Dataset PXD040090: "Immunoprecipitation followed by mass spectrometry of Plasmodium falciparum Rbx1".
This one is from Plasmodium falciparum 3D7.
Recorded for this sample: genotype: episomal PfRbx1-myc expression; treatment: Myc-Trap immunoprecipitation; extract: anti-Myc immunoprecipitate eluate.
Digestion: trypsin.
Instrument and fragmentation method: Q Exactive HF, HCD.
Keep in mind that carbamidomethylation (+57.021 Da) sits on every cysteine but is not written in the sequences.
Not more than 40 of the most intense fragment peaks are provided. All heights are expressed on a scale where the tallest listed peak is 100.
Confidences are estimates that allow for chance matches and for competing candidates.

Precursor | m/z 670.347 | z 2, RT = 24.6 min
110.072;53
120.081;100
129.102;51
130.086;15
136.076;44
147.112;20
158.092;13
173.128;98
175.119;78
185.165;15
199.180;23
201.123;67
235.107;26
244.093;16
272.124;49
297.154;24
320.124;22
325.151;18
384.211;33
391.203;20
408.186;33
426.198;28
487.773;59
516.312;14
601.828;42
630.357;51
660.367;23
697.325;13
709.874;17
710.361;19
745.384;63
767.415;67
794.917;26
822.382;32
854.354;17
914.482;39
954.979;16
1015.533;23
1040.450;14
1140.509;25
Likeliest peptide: (-17.03)-QNVTFHNEVLR (90%)
PTMs: cyclisation to pyroglutamate on the N-terminus | Molecular formula: C59H90N18O18 | Theoretical neutral mass: 1338.6680 Da | Bond coverage: 6 of 10 | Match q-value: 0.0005 | Protein match: DnaJ protein, putative (PF3D7_0629200, C6KTC7) | Residues: 329-339 | Taxon: Plasmodium falciparum | Observed mass: 1338.679 Da | Order not shown by the fragments: Q1-V3, E8-L10
Annotation: Imm-H at 110.07 | Imm-F at 120.08 | y1-NH3 at 158.09 | internal-VT-CO at 173.13 | y1 at 175.12 | internal-VT at 201.12 | internal-NE at 244.09 | a3 at 297.15 | b3 at 325.15 | y6 2+ at 384.21 | b4-H2O at 408.19 | b4 at 426.20 | y4 at 516.31 | y5 at 630.36 | y6 at 767.42 | y7 at 914.48 | y8 at 1015.53